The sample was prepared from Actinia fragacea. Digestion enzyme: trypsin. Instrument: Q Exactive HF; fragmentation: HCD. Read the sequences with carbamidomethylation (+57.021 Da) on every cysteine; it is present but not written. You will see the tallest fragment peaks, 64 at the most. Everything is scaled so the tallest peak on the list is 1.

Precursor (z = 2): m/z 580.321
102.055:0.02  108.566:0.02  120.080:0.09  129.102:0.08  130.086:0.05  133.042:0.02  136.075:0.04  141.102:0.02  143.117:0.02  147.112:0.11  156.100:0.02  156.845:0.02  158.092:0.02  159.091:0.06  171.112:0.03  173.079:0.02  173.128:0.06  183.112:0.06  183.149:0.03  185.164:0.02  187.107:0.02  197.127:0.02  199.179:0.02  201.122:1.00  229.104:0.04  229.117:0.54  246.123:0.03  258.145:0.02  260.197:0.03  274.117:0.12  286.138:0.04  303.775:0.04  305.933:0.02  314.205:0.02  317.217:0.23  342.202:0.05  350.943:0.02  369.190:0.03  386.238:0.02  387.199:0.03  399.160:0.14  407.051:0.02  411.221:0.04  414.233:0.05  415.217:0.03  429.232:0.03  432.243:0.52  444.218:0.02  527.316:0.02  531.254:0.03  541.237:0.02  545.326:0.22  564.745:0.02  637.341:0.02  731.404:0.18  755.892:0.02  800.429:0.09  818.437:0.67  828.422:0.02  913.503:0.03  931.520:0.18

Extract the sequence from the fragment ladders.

The precursor at m/z 580.321, charge 2+, has a neutral mass of 1158.627 Da.

y ladder, starting at 19.018 for water plus a proton, read from the C-terminus:
y1 147.112: +128.094 = K
y2 260.197: +113.085 = L/I
y3 317.217: +57.020 = G
y4 432.243: +115.026 = tentatively D
y5 545.326: +113.083 = L/I
y6 731.404: +186.078 = W
y7 818.437: +87.033 = S
y8 931.520: +113.083 = L/I
Gap between the last y ion and the whole peptide (MH+): 228.11 = tentatively D + L/I, or E + V, order unknown

b ladder from the N-terminus, baseline proton = 1.007:
b2 229.117: +228.110 = tentatively D + L/I, or E + V, or M + P, order unknown
b3 342.202: +113.085 = L/I
b4 429.232: +87.030 = S

From these steps alone: <228.110>LSWL<115.026>GLK. L is written for L/I.

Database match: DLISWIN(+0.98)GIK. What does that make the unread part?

DL accounts for the 228.110 gap (calc. 228.111).
N(+0.98) accounts for the 115.026 gap (calc. 115.027).
Peptide mass: 1158.628 Da (calculated).

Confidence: 0.99
Assignments: 147.112 -> y1 | 260.197 -> y2 | 317.217 -> y3 | 432.243 -> y4 | 545.326 -> y5 | 731.404 -> y6 | 818.437 -> y7 | 931.520 -> y8 | 229.117 -> b2 | 342.202 -> b3 | 429.232 -> b4 | 129.102 -> y1-18 | 130.086 -> y1-17 | 414.233 -> y4-18 | 415.217 -> y4-17 | 800.429 -> y7-18 | 913.503 -> y8-18 | 411.221 -> b4-18 | 201.122 -> a2 | 314.205 -> a3 | 143.117 -> internal GI-28 | 171.112 -> internal GI | 246.123 -> internal SW-28 | 274.117 -> internal SW | 286.138 -> internal IN(+0.98)G | 369.190 -> internal ISW-18 | 387.199 -> internal ISW | 159.091 -> immonium W